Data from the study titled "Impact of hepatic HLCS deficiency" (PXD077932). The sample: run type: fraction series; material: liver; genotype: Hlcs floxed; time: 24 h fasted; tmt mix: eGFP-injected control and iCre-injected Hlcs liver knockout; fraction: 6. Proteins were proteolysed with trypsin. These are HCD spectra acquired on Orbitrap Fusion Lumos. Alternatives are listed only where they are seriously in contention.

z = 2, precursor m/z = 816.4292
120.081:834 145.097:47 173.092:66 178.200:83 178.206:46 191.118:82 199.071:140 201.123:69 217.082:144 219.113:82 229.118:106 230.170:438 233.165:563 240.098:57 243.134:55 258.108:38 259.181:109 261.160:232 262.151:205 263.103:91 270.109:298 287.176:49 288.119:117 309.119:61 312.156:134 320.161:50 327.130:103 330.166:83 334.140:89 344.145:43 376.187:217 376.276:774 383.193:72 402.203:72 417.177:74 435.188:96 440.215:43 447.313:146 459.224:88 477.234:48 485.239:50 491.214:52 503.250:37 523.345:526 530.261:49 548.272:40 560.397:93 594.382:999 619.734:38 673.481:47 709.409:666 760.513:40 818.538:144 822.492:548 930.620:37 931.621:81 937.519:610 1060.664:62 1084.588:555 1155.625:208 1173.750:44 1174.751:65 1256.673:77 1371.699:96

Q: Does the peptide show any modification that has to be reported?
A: Yes. Reportable: a TMT 6/10/11-plex tag on K12.

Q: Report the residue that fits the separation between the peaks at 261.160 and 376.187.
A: The spacing comes out at 115.027. That corresponds to aspartate (D), residue mass 115.027.

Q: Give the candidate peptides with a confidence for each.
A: FLDTAFDLDAFK[TMT6plex] (high, 99%)

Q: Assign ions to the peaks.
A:
120.081	Imm-F
145.097	int TA-CO
173.092	int TA
191.118	int AF-CO
199.071	int DT-H2O
201.123	int LD-CO
217.082	int DT
219.113	int AF
229.118	int LD
230.170	tag ion
233.165	a2
261.160	b2
263.103	int FD
270.109	int DTA-H2O
288.119	int DTA
312.156	int LDT-H2O
320.161	int TAF
330.166	int LDT
334.140	int AFD
344.145	int DLD
376.187	b3
376.276	y1
435.188	int DTAF
459.224	b4-H2O
477.234	b4
491.214	int FDLD
523.345	y2
530.261	b5-H2O
548.272	b5
594.382	y3
709.409	y4
822.492	y5
937.519	y6
1084.588	y7
1155.625	y8
1256.673	y9
1371.699	y10

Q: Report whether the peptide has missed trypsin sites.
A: Zero missed sites.

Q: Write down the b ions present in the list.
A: b2, b3, b4 and b5.

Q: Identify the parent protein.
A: 2-oxoglutarate dehydrogenase complex component E1 (Ogdh, Q60597), residues 1009 to 1020.

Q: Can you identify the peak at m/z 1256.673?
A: For m/z 1256.673, the assignment is y9: the last 9 residues (TAFDLDAFK), charge 1+.